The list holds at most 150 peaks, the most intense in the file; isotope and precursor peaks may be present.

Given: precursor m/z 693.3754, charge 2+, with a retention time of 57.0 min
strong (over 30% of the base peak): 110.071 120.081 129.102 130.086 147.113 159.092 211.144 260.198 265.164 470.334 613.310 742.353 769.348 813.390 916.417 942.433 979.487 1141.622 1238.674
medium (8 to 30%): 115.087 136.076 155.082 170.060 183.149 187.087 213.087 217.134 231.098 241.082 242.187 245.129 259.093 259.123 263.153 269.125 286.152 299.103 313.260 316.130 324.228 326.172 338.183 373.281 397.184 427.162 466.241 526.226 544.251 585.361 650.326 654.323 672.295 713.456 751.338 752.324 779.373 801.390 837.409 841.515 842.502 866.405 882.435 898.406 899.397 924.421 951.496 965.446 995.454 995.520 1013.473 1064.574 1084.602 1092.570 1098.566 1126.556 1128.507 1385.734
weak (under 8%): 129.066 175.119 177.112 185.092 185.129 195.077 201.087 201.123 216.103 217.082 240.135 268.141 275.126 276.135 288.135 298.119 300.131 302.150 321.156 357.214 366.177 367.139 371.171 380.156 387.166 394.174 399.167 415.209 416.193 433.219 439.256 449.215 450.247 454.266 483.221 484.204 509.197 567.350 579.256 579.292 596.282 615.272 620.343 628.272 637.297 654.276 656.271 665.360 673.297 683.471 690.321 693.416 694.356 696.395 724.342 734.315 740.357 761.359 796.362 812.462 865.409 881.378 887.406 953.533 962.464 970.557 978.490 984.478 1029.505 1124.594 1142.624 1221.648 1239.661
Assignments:
147.113 y1 +K
260.198 y2 +L
373.281 y3 +L
470.334 y4 +P
585.361 y5 +D
713.456 y6 +K
842.502 y7 +E
970.557 y8 +Q
1084.602 y9 +N
1141.622 y10 +G
1238.674 y11 +P
245.129 b2 +FP
302.150 b3 +G
416.193 b4 +N
544.251 b5 +Q
801.390 b7 +EK
916.417 b8 +D
1013.473 b9 +P
1126.556 b10 +L
129.102 y1-H2O
130.086 y1-NH3
242.187 y2-H2O
567.350 y5-H2O
953.533 y8-NH3
1124.594 y10-NH3
399.167 b4-NH3
656.271 b6-NH3
898.406 b8-H2O
899.397 b8-NH3
995.454 b9-H2O
217.134 a2
1098.566 a10
269.125 internal-PGN
300.131 internal-GNQ
324.228 internal-PLL
326.172 internal-DPL
397.184 internal-PGNQ
439.256 internal-DPLL
454.266 internal-KDPL
526.226 internal-PGNQE
654.323 internal-PGNQEK
120.081 immonium F
1142.624 y10 13C
Interpretation: FPGNQEKDPLLK [0.99]
Modified residues: none | Elemental formula: C63H100N16O19 | Precursor mass error: +0.9 ppm | Bond coverage: 11 of 11 | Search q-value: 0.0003 | Protein match: Transmembrane glycoprotein NMB (GPNMB, Q14956) | Location: 553-564 | Species: Homo sapiens | Residues the ladder does not order: none
Likely interfering peptide: EEWEAEFQRY (2+), giving b2 259.093, y2 338.183, y3 466.241, y4 613.310, y5 742.353, y6 813.390, y7 942.433, y8 1128.507

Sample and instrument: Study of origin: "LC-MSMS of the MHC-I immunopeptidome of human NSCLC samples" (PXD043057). The sample was taken from Homo sapiens. Sample conditions: material: lung tumor tissue; clinical group: non-small cell lung carcinoma; extract: MHC class I immunoprecipitation (W6/32), eluted peptides. Enzyme field: none; sample not digested. Instrument = orbitrap.